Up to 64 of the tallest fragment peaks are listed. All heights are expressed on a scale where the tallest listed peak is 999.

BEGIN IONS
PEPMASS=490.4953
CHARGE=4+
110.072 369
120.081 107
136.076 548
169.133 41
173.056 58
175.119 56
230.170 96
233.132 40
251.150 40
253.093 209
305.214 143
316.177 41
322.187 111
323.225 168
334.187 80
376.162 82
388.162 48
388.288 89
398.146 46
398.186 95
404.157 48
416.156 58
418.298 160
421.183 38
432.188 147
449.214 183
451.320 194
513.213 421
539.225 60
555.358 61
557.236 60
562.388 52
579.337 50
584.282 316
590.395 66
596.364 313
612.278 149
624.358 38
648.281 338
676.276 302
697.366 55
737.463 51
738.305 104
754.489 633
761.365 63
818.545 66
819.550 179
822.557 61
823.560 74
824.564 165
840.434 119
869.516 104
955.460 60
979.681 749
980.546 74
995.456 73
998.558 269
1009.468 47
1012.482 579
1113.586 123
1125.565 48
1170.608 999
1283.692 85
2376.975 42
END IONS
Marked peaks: 451.320 y1 +K(tmtpro); 754.489 y3 +FR; 869.516 y4 +D; 998.558 y5 +E; 1113.586 y6 +D; 1170.608 y7 +G; 1283.692 y8 +I; 398.186 b3 +M(ox)LH; 513.213 b4 +D; 676.276 b5 +Y; 590.395 y2-NH3; 737.463 y3-NH3; 980.546 y5-H2O; 334.187 b3-CH4SO; 449.214 b4-CH4SO; 612.278 b5-CH4SO; 233.132 a2; 648.281 a5; 173.056 internal GD; 251.150 internal LH; 253.093 internal HD; 416.156 internal HDY; 110.072 imm. H; 120.081 imm. F; 136.076 imm. Y; 305.214 cleaved tag
Candidate: M(ox)LHDYIGDEDFRK(tmtpro)
Estimated probability: 80%
Also possible: MLH(ox)DYIGDEDFRK(tmtpro) (prob. 15%)
Protein: Aminopeptidase (NPEPPS, A0A9F2KV83); Species: Python bivittatus; Precursor neutral mass: 1957.952 Da

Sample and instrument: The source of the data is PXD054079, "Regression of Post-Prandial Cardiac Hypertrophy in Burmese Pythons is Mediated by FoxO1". This sample is of Python bivittatus origin. Conditions of this sample: material: heart ventricle tissue; mixed: pooled feeding timepoints (TMT multiplex). The protease used was trypsin. Note that the instrument was Q Exactive HF-X. The peak lists were processed by MaxQuant, which moves fragments of known charge to their 1+ m/z.